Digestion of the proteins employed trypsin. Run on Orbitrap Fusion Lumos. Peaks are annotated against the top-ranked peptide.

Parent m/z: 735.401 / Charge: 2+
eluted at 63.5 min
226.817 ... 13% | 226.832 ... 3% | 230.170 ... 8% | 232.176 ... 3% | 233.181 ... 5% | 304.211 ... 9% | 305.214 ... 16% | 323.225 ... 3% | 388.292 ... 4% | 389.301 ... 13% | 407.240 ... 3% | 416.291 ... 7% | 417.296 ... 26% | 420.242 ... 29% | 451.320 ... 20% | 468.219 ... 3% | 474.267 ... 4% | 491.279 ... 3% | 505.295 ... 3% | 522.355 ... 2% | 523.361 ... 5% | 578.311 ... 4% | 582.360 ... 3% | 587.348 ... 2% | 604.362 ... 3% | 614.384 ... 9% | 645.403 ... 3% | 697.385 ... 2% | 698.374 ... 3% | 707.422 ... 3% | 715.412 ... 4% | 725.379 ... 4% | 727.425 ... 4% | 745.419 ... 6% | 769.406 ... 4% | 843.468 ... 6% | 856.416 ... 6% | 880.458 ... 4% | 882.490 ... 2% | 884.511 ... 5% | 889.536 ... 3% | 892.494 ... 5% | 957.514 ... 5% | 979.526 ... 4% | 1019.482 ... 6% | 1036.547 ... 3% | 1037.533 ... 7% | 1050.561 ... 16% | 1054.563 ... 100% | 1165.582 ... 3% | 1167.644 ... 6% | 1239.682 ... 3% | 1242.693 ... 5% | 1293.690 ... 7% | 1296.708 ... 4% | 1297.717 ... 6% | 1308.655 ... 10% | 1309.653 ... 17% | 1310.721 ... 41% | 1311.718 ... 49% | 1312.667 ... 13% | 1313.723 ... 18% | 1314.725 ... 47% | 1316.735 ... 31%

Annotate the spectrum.
305.21 cleaved tag; 420.24 b1; 451.32 y1; 491.28 b2; 578.31 b3; 614.38 y2; 697.39 a4; 725.38 b4; 745.42 y3; 856.42 b5; 892.49 y4; 979.53 y5; 1019.48 b6; 1050.56 y6

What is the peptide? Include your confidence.
1) (+304.21)-N(+0.98)ASFMYK(+304.21) (prob. 99%)